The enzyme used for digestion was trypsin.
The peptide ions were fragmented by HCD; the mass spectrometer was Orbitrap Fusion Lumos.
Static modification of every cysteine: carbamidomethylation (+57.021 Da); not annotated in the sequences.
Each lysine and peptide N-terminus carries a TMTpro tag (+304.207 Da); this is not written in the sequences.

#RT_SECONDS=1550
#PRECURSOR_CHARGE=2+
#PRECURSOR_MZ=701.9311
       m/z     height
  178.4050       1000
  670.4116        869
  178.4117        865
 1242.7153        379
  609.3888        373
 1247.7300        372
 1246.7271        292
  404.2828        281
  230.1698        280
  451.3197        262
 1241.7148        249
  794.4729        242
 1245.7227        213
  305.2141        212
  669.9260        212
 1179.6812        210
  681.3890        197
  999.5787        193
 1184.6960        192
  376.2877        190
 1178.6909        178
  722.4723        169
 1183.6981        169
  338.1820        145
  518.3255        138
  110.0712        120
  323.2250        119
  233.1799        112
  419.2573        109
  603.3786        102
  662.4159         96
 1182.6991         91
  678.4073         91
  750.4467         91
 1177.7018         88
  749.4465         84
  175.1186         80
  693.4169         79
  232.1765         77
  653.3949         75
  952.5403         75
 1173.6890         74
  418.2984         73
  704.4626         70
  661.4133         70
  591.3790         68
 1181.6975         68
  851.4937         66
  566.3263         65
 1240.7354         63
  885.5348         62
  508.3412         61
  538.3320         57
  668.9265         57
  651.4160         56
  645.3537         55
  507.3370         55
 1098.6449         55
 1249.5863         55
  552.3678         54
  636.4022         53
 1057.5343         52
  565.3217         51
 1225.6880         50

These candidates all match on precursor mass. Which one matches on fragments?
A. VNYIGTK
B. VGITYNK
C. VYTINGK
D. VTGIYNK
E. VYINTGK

The answer is A, VNYIGTK.

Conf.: confident
Peak assignments: whole tag (305.2141), a1 (376.2877), b1 (404.2828), y1 (451.3197), b2 (518.3255), y2 (552.3678), y3-18 (591.3790), y3 (609.3888), a3 (653.3949), b3 (681.3890), prec-17(2+) (693.4169), y4-18 (704.4626), y4 (722.4723), b4 (794.4729), b5 (851.4937), y5 (885.5348), b6 (952.5403), y6 (999.5787)